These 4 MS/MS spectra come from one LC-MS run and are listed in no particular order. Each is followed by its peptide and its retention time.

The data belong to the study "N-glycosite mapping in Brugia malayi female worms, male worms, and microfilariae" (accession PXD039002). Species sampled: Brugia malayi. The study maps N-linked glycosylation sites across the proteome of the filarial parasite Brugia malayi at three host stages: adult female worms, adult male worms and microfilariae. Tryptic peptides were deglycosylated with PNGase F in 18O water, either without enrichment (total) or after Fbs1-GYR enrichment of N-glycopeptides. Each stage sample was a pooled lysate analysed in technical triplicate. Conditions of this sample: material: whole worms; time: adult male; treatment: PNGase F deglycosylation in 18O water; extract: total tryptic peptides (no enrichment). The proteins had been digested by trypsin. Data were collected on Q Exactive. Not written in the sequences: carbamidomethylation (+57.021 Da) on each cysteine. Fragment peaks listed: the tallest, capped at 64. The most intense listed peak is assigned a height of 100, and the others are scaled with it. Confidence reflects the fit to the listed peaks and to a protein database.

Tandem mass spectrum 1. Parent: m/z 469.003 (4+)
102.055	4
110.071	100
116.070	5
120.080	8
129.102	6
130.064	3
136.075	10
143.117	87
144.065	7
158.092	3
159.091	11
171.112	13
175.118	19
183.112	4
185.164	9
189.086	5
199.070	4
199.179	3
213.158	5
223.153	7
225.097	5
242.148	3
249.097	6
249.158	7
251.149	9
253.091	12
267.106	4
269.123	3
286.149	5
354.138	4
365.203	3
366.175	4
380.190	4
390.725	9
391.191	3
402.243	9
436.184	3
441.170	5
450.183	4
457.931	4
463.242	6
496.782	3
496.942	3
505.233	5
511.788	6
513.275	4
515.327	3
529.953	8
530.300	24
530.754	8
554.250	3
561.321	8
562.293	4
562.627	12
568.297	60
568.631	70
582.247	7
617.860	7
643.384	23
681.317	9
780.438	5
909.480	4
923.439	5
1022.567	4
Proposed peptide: GLDTDHLVIEHIQVQR
Assignment confidence: 0.99
Peak identities: 102.06 [immonium E], 110.07 [immonium H], 143.12 [a2+], 158.09 [y1-NH3+], 171.11 [b2+], 175.12 [y1+], 185.16 [LV-CO internal], 213.16 [LV internal], 223.15 [HL-CO internal], 225.10 [DH-CO internal], 242.15 [IQ internal], 249.10 [EH-H2O internal], 251.15 [HL internal], 253.09 [DH internal], 267.11 [EH internal], 286.15 [y2-NH3+], 354.14 [TDH internal], 366.18 [DHL internal], 380.19 [IEH internal], 390.73 [y6++], 402.24 [y3+], 457.93 [y11+++], 511.79 [y8++], 513.28 [y4-NH3+], 529.95 [y13+++], 530.30 [y4+], 561.32 [y9++], 568.30 [y14+++], 568.63 [y14+++ isotope], 617.86 [y10++], 643.38 [y5+], 780.44 [y6+], 909.48 [y7+], 1022.57 [y8+]
Recorded at 155.3 min

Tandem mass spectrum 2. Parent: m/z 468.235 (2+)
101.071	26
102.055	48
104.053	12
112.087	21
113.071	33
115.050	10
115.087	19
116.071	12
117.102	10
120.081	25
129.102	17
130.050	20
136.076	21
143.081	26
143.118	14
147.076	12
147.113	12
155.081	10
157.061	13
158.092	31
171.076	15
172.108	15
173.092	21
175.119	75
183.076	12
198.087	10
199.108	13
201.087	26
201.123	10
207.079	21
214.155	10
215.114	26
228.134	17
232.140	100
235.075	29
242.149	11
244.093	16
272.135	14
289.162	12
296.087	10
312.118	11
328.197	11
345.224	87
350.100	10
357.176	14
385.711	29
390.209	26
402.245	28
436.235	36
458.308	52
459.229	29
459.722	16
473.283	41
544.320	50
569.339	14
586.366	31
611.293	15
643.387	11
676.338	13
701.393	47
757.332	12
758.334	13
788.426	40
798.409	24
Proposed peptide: M[+15.9949]SDQIIGR
Assignment confidence: 0.99
Peak identities: 101.07 [immonium Q], 104.05 [immonium M], 112.09 [immonium R-NH3], 158.09 [y1-NH3+], 171.08 [b2-CH4SO+], 175.12 [y1+], 207.08 [a2+], 214.16 [QI-CO internal], 215.11 [y2-NH3+], 232.14 [y2+], 235.08 [b2+], 242.15 [QI internal], 244.09 [DQ internal], 328.20 [y3-NH3+], 345.22 [y3+], 350.10 [b3+], 357.18 [DQI internal], 385.71 [y7-H2O++], 436.24 [precursor-CH4SO++], 458.31 [y4+], 459.23 [precursor-H2O++], 459.72 [precursor-NH3++], 569.34 [y5-NH3+], 586.37 [y5+], 701.39 [y6+], 788.43 [y7+]
Recorded at 114.5 min

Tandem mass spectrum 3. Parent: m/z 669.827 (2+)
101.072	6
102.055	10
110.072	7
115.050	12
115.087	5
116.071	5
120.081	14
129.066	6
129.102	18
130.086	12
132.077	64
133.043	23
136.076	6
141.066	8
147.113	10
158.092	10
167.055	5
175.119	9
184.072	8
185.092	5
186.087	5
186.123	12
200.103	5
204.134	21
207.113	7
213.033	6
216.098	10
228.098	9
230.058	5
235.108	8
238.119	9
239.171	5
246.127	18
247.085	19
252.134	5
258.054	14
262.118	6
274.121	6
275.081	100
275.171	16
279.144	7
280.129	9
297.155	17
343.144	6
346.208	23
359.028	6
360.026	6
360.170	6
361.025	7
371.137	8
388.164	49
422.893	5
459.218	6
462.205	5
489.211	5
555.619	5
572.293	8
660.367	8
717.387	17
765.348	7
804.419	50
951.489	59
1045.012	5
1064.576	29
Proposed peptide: NCLFSGTNVAAGK
Assignment confidence: 0.99
Peak identities: 101.07 [AG-CO internal], 120.08 [immonium F], 129.07 [AG internal], 129.10 [y1-H2O+], 130.09 [y1-NH3+], 133.04 [immonium C(cam)], 147.11 [y1+], 186.12 [y2-H2O+], 200.10 [AAG internal], 204.13 [y2+], 207.11 [FS-CO internal], 216.10 [TN internal], 235.11 [FS internal], 246.13 [CL-CO internal], 247.09 [a2+], 258.05 [b2-NH3+], 274.12 [CL internal], 275.08 [b2+], 275.17 [y3+], 346.21 [y4+], 360.17 [a3+], 371.14 [b3-NH3+], 388.16 [b3+], 660.37 [y7+], 717.39 [y8+], 804.42 [y9+], 951.49 [y10+], 1064.58 [y11+]
Recorded at 120.8 min

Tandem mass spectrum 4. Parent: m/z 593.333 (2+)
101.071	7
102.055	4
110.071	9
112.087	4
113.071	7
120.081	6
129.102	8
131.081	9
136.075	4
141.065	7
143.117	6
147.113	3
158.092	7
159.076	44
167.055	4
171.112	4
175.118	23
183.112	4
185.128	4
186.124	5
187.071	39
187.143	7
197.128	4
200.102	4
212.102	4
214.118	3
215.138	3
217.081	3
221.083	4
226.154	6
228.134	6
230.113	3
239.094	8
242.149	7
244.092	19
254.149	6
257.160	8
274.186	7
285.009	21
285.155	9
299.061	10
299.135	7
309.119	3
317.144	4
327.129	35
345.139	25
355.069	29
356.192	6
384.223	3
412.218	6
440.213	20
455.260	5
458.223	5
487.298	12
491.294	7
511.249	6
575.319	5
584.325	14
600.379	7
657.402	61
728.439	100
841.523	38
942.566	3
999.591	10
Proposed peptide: DAGTIAGLNVVR
Assignment confidence: 0.99
Peak identities: 112.09 [immonium R-NH3], 143.12 [GL-CO internal], 158.09 [y1-NH3+], 159.08 [a2+], 171.11 [GL internal], 175.12 [y1+], 185.13 [IA internal], 186.12 [NV-CO internal], 187.07 [b2+], 187.14 [TI-CO internal], 197.13 [TI-H2O internal], 212.10 [AGT-H2O internal], 214.12 [NV internal], 215.14 [TI internal], 228.13 [LN internal], 230.11 [AGT internal], 242.15 [IAG internal], 244.09 [b3+], 257.16 [y2-NH3+], 274.19 [y2+], 285.16 [GLN internal], 317.14 [a4+], 327.13 [b4-H2O+], 345.14 [b4+], 356.19 [AGLN internal], 384.22 [GLNV internal], 440.21 [b5-H2O+], 458.22 [b5+], 487.30 [y4+], 491.29 [y10-H2O++], 511.25 [b6-H2O+], 584.33 [precursor-H2O++], 600.38 [y5+], 657.40 [y6+], 728.44 [y7+], 841.52 [y8+], 942.57 [y9+], 999.59 [y10+]
Recorded at 124.8 min